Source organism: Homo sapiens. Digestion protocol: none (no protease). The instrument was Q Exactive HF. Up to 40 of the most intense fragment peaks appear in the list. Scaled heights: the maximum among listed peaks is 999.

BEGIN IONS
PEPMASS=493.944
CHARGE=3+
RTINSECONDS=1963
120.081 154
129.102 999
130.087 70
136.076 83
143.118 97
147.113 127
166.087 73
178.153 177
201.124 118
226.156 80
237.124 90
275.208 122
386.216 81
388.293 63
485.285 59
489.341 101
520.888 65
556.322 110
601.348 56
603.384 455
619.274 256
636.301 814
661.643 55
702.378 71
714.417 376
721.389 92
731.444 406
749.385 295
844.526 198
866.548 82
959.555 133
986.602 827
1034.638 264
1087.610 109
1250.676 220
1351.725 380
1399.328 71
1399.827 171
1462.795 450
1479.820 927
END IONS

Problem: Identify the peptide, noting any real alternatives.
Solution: KTYQDIQNTIKK
Probability: 0.99
Alternatives: none

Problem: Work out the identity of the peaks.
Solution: 147.11 y1 +K, 275.21 y2 +K, 388.29 y3 +I, 489.34 y4 +T, 603.38 y5 +N, 731.44 y6 +Q, 844.53 y7 +I, 959.56 y8 +D, 1087.61 y9 +Q, 1250.68 y10 +Y, 1351.73 y11 +T, 636.30 b5, 749.39 b6 +I, 129.10 y1-H2O, 130.09 y1-NH3, 714.42 y6-NH3, 619.27 b5-NH3, 721.39 a6, 1479.82 parent, 136.08 Y immonium

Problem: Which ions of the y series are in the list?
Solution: y1, y2, y3, y4, y5, y6, y7, y8, y9, y10 and y11.

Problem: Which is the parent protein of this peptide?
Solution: DNA-directed RNA polymerase II subunit RPB1 (POLR2A, P24928), residues 697 to 708.

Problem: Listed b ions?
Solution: b5 and b6.

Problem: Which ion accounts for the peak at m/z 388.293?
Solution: The ion y3 gives the peak at m/z 388.293; it corresponds to the last 3 residues (IKK), charge 1+.